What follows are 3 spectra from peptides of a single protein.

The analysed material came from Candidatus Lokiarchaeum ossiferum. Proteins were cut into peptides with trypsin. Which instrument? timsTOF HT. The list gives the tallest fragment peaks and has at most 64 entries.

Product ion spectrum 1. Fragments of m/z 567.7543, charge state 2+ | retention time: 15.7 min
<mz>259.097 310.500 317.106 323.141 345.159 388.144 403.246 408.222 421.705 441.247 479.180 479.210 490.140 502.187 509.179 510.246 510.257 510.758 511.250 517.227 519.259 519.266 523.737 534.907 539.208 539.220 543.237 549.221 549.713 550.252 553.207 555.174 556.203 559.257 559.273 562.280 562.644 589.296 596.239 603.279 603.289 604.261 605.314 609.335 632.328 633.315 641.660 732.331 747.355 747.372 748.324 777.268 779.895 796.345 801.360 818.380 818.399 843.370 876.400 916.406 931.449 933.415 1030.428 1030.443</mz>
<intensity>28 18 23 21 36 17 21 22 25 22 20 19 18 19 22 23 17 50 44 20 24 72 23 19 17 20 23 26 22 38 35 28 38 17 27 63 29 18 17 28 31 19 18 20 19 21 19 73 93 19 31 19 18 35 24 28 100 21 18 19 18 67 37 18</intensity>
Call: NSDANAC[+57.0215]LNR, probability 0.99
Peak annotations: 317.106: b3+ | 345.159: int. AC[+57.0215]L | 388.144: b4+ | 502.187: b5+ | 556.203: b6-NH3+ | 562.280: y4+ | 633.315: y5+ | 747.355: y6+ | 801.360: y7-NH3+ | 818.399: y7+ | 916.406: y8-NH3+ | 933.415: y8+

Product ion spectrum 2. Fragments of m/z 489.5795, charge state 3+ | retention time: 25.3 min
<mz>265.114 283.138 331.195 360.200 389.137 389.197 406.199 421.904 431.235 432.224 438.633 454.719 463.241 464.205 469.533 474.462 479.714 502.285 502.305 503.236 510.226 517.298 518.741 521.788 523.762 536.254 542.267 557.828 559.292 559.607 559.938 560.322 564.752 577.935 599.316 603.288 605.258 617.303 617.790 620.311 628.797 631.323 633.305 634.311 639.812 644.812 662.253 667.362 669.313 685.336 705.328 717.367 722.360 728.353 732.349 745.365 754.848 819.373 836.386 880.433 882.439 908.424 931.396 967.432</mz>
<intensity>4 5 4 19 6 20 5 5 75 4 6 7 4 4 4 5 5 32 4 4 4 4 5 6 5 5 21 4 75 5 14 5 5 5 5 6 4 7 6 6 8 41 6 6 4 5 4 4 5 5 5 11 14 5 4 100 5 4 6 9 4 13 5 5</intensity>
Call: RMTLENYQAQGR, probability 0.99
Peak annotations: 360.200: y3+ | 389.197: b3+ | 431.235: y4+ | 454.719: b7++ | 502.285: b4+ | 510.226: b8-NH3++ | 518.741: b8++ | 542.267: y5-NH3+ | 559.292: y5+ | 631.323: b5+ | 705.328: y6-NH3+ | 717.367: a6+ | 722.360: y6+ | 728.353: b6-NH3+ | 745.365: b6+ | 819.373: y7-NH3+ | 836.386: y7+ | 880.433: a7+ | 908.424: b7+

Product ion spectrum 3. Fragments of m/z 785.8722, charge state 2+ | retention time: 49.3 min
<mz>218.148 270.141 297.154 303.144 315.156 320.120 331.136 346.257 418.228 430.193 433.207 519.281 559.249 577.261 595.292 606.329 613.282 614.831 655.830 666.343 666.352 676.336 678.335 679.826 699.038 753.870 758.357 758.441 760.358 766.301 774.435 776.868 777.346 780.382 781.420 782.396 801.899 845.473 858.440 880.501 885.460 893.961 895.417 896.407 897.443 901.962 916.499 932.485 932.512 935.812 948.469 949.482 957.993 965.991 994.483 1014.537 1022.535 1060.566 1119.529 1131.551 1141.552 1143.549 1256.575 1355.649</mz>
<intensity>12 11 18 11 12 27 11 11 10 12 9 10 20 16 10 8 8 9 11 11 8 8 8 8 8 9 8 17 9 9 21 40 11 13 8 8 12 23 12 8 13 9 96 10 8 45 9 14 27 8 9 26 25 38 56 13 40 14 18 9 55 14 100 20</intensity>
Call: NTVDFVDNFDGSLK, probability 0.99
Peak annotations: 297.154: b3-H2O+ | 430.193: b4+ | 519.281: y5+ | 559.249: b5-H2O+ | 577.261: b5+ | 666.343: y6+ | 676.336: b6+ | 678.335: y12++ | 776.868: p-H2O++ | 780.382: y7+ | 895.417: y8+ | 994.483: y9+ | 1141.552: y10+ | 1256.575: y11+ | 1355.649: y12+

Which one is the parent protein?
DNA topoisomerase (ATP-hydrolyzing) (NEF87_004585, A0ABY6HXQ4).

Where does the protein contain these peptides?
NTVDFVDNFDGSLK (159-172), NSDANACLNR (331-340), RMTLENYQAQGR (542-553).

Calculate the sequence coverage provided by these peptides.
36 of 861 residues (4%).